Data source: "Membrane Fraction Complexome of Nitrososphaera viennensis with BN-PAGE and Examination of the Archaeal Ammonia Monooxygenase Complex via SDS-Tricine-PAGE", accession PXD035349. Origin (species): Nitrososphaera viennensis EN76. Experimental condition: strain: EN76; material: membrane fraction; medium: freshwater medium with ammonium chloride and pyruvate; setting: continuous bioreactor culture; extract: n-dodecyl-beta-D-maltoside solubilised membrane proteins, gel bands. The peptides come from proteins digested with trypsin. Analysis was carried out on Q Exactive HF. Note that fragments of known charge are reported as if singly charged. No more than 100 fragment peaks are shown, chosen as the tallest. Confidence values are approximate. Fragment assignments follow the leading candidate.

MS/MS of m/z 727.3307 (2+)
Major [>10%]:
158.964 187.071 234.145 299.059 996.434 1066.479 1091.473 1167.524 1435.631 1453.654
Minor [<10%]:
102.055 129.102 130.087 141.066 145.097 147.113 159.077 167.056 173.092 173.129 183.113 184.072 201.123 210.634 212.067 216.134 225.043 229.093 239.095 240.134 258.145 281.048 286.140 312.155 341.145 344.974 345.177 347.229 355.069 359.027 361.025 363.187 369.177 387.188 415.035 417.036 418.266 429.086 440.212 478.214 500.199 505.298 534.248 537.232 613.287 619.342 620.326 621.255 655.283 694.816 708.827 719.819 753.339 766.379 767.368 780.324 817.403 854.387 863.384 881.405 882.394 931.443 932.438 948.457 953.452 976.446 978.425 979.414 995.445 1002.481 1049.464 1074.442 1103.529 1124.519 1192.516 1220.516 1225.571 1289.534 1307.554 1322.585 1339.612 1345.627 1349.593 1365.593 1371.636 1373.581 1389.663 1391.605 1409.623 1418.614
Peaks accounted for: nothing assigned
Best hit: no peptide assigned